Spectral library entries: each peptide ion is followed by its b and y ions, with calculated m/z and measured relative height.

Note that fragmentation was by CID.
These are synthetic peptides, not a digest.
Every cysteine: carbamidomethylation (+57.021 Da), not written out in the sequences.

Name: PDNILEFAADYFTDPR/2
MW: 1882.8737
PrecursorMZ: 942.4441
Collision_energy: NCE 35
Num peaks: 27
272.172 40 y2
327.130 9 b3
387.199 9 y3
440.214 14 b4
488.246 11 y4
553.298 16 b5
635.315 36 y5
666.299 6 y11²⁺
682.341 31 b6
779.383 1 y13²⁺
798.378 42 y6
829.409 32 b7
836.404 2 y14²⁺
900.446 33 b8
913.405 53 y7
971.483 19 b9
984.442 76 y8
1055.479 63 y9
1086.510 31 b10
1202.548 64 y10
1249.573 19 b11
1331.590 50 y11
1396.642 16 b12
1444.674 31 y12
1497.690 17 b13
1557.758 2 y13
1612.717 100 b14

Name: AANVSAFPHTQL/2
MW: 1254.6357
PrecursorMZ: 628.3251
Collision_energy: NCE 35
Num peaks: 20
257.124 10 b3
356.193 23 b4
361.208 1 y3
443.225 13 b5
498.267 9 y4
500.267 2 y9²⁺
514.262 18 b6
557.288 12 y10²⁺
562.778 13 b11²⁺
592.807 3 y11²⁺
595.320 58 y5
661.330 22 b7
742.388 70 y6
758.383 3 b8
813.425 38 y7
895.442 2 b9
900.457 100 y8
996.490 1 b10
999.526 10 y9
1113.569 1 y10

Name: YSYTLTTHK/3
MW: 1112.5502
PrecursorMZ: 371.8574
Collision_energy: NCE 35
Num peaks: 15
147.113 3 y1
243.637 7 y4²⁺
251.103 14 b2
300.179 4 y5²⁺
350.703 16 y6²⁺
385.219 8 y3
414.166 3 b3
432.235 51 y7²⁺
475.751 100 y8²⁺
484.230 2 b8²⁺
486.267 19 y4
515.214 8 b4
599.351 4 y5
628.298 1 b5
700.399 4 y6

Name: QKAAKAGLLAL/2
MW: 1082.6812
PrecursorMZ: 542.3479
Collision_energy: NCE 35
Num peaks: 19
203.139 15 y2
257.161 3 b2
316.223 5 y3
328.198 6 b3
399.235 6 b4
429.307 4 y4
441.282 9 b9²⁺
476.801 100 b10²⁺
478.319 9 y10²⁺
486.329 6 y5
527.330 4 b5
557.366 5 y6
655.389 2 b7
685.461 11 y7
756.498 18 y8
768.473 3 b8
827.535 63 y9
881.557 2 b9
952.594 6 b10

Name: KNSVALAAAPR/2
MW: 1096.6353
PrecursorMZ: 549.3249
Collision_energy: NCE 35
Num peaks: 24
175.119 3 y1
243.145 8 b2
272.172 7 y2
330.177 1 b3
342.706 1 b7²⁺
343.209 9 y3
384.740 6 y8²⁺
413.743 3 b9²⁺
414.246 14 y4
428.256 5 y9²⁺
429.246 9 b4
462.269 7 b10²⁺
485.283 36 y5
500.283 8 b5
598.367 30 y6
613.367 8 b6
669.404 100 y7
684.404 6 b7
755.441 6 b8
768.473 16 y8
826.478 10 b9
855.505 41 y9
923.531 3 b10
969.548 78 y10